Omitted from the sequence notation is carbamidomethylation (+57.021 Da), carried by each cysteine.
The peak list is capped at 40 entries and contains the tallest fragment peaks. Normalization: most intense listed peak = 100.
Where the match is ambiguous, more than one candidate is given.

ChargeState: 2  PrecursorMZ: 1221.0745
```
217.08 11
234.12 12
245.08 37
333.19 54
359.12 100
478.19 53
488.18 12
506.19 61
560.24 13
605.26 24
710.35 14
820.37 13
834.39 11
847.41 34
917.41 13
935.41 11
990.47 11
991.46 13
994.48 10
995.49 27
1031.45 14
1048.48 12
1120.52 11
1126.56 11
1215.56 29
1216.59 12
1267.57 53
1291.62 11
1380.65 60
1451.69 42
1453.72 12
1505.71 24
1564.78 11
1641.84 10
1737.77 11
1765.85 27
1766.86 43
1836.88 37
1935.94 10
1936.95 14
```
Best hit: DENFVASNLALGSEFHYVDWK, very strong
PTMs: none | Molecular formula: C112H157N27O35 | Theoretical neutral mass: 2440.1335 Da | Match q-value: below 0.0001 | Protein: Transporter (B9G79_10295, A0A1Z3N8Y2) | Species: Bdellovibrio bacteriovorus | Order not fixed by the main ion series: D1-E2, S7-N8, G12-E14, Y17-D19, W20-K21
Peak assignments: {"a(2)+": 217.08, "b(2)+": 245.08, "y(2)+": 333.19, "b(3)+": 359.12, "a(4)+": 478.19, "b(4)-H2O+": 488.18, "b(4)+": 506.19, "b(5)+": 605.26, "y(5)+": 710.35, "y(6)+": 847.41, "b(9)+": 990.47, "b(9)+ M+1": 991.46, "y(7)+": 994.48, "y(10)+": 1267.57, "y(11)+": 1380.65, "y(12)+": 1451.69, "y(13)+": 1564.78, "y(15)+": 1765.85, "y(15)+ M+1": 1766.86, "y(16)+": 1836.88, "y(17)+": 1935.94, "y(17)+ M+1": 1936.95}

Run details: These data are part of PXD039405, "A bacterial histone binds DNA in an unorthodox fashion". Sample conditions: organism: Bdellovibrio bacteriovorus; material: cells; extract: whole cell extract; method: Q Exactive, HCD, 120 min gradient. Enzyme used for proteolysis: trypsin. Peptide fragmentation: HCD.